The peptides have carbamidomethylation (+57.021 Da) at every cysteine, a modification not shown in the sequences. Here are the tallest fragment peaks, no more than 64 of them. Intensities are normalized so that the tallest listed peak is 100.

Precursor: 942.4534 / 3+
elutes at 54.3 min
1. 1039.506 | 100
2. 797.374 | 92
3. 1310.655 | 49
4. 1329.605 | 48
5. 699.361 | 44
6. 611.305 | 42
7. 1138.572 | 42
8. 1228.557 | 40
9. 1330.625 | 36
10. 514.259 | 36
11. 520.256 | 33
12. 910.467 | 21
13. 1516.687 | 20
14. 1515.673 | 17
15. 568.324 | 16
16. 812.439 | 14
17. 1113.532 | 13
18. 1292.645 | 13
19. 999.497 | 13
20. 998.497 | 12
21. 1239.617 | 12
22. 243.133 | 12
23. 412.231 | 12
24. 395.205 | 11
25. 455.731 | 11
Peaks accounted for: 412.231: y3; 568.324: y5; 699.361: y6; 812.439: y7; 998.497: y9; 1113.532: y10; 1228.557: y11; 1329.605: y12; 1515.673: y13; 514.259: b4; 611.305: b5; 797.374: b7; 910.467: b8; 455.731: b8++; 1039.506: b9; 520.256: b9++; 1138.572: b10; 1239.617: b11; 1310.655: b12; 395.205: y3-NH3; 1292.645: b12-H2O; 243.133: int(LE); 999.497: y9 isotope; 1516.687: y13 isotope
Best hit: REDLPADLEVTAWTDDGEIMGVQHK
Confidence: 99%
Other candidates: n/a
Modifications: none
Formula: C121H189N33O43S
Bonds covered: 16 of 24
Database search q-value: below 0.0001
Taxon: Caulobacter vibrioides
Observed mass: 2824.338 Da
Order not fixed by the main ion series: R1-L4, A6-D7, G17-E18, G21-V22, Q23-K25

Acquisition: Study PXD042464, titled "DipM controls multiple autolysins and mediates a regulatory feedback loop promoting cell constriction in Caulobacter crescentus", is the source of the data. The biological material was derived from Caulobacter vibrioides. Proteins were proteolysed with trypsin. Instrument used: Q Exactive Plus. Fragmentation used: HCD.